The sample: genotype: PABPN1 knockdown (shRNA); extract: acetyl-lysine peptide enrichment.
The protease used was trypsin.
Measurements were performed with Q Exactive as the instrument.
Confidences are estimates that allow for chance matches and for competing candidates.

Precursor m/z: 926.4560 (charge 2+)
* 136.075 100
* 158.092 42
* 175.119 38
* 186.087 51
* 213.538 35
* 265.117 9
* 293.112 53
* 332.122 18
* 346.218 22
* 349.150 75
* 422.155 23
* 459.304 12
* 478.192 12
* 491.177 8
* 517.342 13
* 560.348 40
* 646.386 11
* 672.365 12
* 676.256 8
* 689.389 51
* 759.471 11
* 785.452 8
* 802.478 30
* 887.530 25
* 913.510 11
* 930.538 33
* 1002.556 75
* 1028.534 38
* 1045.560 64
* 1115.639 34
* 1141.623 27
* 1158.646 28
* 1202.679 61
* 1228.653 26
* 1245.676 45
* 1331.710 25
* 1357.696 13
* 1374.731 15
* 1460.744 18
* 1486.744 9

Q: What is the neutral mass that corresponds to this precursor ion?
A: That works out to 1850.897 Da: (m/z − 1.00728) × 2.

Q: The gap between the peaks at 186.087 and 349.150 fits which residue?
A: The distance between the peaks is 163.063, which fits the residue mass of tyrosine (Y), 163.063.

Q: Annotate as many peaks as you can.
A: y1+ +R at 175.119, y2+ +K(carb) at 346.218, y3+ +L at 459.304, y4+ +T at 560.348, y5+ +E at 689.389, y6+ +L at 802.478, y7+ +Q at 930.538, y8+ +D at 1045.560, y9+ +L at 1158.646, y10+ +S at 1245.676, y11+ +E at 1374.731, b2+ +NA at 186.087, b3+ +Y at 349.150, b4+ +E at 478.192, y5-NH3+ at 672.365, y6-NH3+ at 785.452, y7-NH3+ at 913.510, y8-NH3+ at 1028.534, y9-NH3+ at 1141.623, y10-NH3+ at 1228.653, y11-NH3+ at 1357.696, y12-NH3+ at 1486.744, b3-NH3+ at 332.122, b6-H2O+ at 676.256, a2+ at 158.092, int YE-CO at 265.117, int YE at 293.112, int YEE at 422.155, immonium Y at 136.075

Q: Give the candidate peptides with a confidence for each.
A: NAYEESLDQLETLK(carb)R
Est. probability: 90%

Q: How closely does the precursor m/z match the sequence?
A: The deviation from the calculated m/z of 926.4578 is -1.9 ppm.

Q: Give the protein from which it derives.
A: Myosin-2 (Myh2, G3UW82), residues 1493 to 1507; number of other genes with the same peptide: 1.